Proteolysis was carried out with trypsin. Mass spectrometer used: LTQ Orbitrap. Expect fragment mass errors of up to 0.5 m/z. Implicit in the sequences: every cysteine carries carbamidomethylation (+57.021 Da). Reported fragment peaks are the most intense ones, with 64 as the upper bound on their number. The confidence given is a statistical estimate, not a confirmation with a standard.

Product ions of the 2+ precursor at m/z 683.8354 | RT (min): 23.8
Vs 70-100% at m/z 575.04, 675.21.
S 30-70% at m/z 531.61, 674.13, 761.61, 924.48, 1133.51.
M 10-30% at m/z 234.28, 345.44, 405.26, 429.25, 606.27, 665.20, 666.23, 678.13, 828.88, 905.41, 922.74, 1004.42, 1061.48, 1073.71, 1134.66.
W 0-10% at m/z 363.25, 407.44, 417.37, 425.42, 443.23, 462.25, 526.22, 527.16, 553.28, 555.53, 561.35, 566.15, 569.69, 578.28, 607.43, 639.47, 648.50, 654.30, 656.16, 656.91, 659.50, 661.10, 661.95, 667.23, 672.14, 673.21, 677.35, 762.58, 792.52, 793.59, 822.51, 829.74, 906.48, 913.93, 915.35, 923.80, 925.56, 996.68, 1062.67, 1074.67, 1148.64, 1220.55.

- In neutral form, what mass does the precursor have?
  First m/z − 1.00728, then × 2: 1365.656 Da.

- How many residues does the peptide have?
  12 residues long.

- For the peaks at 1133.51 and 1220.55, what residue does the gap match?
  That is a gap of 87.04, so it matches serine (S) (residue mass 87.03).

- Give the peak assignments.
  234.28 y(2)+; 363.25 y(3)+; 462.25 y(4)+; 761.61 y(7)+; 924.48 y(8)+; 1061.48 y(9)+; 531.61 y(9)++; 1148.64 y(10)+; 575.04 y(10)++; 648.50 y(11)++; 443.23 b(4)+; 606.27 b(5)+; 905.41 b(8)+; 1004.42 b(9)+; 1133.51 b(10)+; 1220.55 b(11)+; 578.28 a(5)+; 675.21 p-H2O++; 607.43 b(5)+ iso1; 762.58 y(7)+ iso1; 925.56 y(8)+ iso1; 1062.67 y(9)+ iso1; 1134.66 b(10)+ iso1

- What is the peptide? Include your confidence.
  AFSHYGEIVESK
Match probability: 99%
Next best: n/a